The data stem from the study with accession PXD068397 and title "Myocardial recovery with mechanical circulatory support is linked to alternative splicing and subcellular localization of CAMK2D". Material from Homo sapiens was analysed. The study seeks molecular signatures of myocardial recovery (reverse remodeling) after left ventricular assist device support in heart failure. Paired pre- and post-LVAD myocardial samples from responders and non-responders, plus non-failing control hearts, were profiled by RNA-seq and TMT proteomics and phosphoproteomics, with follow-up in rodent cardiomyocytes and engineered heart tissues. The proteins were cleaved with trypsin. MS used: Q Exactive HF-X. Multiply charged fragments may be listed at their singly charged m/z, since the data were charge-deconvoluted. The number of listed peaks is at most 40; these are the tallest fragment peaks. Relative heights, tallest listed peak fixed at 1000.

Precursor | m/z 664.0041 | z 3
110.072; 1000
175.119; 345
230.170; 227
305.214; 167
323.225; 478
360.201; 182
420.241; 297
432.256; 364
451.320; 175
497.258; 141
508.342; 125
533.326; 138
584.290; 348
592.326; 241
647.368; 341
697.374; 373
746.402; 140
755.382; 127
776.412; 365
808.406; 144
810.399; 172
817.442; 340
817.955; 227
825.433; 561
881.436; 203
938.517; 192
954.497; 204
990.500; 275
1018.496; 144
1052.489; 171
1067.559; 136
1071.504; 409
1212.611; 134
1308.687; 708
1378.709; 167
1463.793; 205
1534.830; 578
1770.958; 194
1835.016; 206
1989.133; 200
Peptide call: [TMTpro]-DLNEM[Oxidation]EIQLSHANR - firm, 99%
PTMs: a TMTpro tag on the N-terminus and oxidation on M5
Calculated mass: 1988.9910 Da
Precursor error: -0.3 ppm
Backbone bonds with an ion: 12 of 13
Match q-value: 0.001
Neutral mass: 1988.990 Da
Order not shown by the fragments: A12-N13
Ions assigned: imm(H) 110.072; y1 175.119; tag ion 305.214; y3 360.201; b1 420.241; y4 497.258; b2 533.326; y5 584.290; b3 647.368; y6 697.374; b4 776.412; y7-NH3 808.406; y7 825.433; y8 938.517; b6 1052.489; y9 1067.559